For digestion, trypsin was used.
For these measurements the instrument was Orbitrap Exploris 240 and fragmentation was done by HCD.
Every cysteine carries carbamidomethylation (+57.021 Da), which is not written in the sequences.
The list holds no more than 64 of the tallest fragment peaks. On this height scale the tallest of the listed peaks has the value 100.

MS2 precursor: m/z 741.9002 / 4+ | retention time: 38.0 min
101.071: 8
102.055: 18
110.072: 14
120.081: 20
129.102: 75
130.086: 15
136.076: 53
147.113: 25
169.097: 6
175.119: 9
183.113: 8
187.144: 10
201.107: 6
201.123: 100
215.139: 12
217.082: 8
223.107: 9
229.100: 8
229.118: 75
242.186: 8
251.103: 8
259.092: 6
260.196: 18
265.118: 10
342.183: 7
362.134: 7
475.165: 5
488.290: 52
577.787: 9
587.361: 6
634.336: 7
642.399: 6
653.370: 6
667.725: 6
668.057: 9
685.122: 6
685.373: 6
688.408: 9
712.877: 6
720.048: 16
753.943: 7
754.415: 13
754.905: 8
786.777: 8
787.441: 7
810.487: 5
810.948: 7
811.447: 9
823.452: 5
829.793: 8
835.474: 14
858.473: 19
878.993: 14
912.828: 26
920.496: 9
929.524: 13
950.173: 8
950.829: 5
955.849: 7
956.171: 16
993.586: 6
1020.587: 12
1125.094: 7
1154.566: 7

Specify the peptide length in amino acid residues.
A total of 26 residues.

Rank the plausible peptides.
VEYSEEELKTHISKGTLGKFTVPMLK
Assignment confidence: secure, 99%
Competing matches: none close

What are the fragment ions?
147.113: y1 | 260.196: y2 | 488.290: y4 | 587.361: y5 | 688.408: y6 | 835.474: y7 | 1020.587: y9 | 753.943: y14²⁺ | 810.487: y15²⁺ | 929.524: y17²⁺ | 993.586: y18²⁺ | 858.473: y23³⁺ | 912.828: y24³⁺ | 955.849: y25³⁺ | 229.118: b2 | 129.102: y1-H2O | 130.086: y1-NH3 | 242.186: y2-H2O | 201.123: a2 | 187.144: TL-CO internal | 201.107: PM-CO internal | 215.139: TL internal | 217.082: SE internal | 223.107: YS-CO internal | 229.100: PM internal | 251.103: YS internal | 259.092: EE internal | 342.183: PML internal | 475.165: SEEE internal | 102.055: imm(E) | 110.072: imm(H) | 120.081: imm(F) | 136.076: imm(Y)

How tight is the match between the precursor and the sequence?
Since the calculated m/z is 741.8992, the error works out to +1.3 ppm.